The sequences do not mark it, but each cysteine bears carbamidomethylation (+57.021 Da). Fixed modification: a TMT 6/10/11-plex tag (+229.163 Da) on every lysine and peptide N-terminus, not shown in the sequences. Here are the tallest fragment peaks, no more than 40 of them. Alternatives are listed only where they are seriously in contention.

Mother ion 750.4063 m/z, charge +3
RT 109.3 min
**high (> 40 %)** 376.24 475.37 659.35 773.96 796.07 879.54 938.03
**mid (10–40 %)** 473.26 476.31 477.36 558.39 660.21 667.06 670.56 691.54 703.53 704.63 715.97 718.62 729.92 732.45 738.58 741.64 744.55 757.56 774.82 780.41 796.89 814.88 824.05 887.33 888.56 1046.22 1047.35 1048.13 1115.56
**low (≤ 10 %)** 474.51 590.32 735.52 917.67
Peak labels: y1 +K (376.24) | y2 +T (477.36) | y3 +L (590.32) | y4 +L (703.53) | y6 +VD (917.67) | y12 2+ (796.07) | b2 +NE (473.26) | b4 +AN[+0.9840] (659.35) | b10 2+ (667.06) | b12 2+ +VD (773.96) | precursor-H2O 3+ (744.55) | b4 isotope (660.21) | y4 isotope (704.63)
Plausible peptides:
- NEAN[+0.9840]GRETTEVDLLTK: 0.95
Formula: C89[13C]8H163N23[15N]2O35; Theoretical neutral mass: 2248.1953 Da; Explained intensity: 40%; Cleavages seen: 7 of 15; Protein: ATP-binding cassette sub-family F member 2 (ABCF2, Q9UG63); Precursor neutral mass: 2248.197 Da

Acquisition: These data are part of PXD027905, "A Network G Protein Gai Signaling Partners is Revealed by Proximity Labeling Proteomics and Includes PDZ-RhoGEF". The specimen is from Homo sapiens. Reduction with DTT, chloroacetamide alkylation, trypsin digestion, C18 desalting, TMT10plex labeling, pooled, high-pH reversed-phase fractionation into 8 fractions; nano-LC C18 50 cm, Orbitrap Fusion, multinotch SPS-MS3 quantitation. Digestion of the proteins employed trypsin. Mass spectrometer: Orbitrap Fusion. Fragmentation method: CID. Fragments were measured at unit resolution, so match them within 0.5 m/z.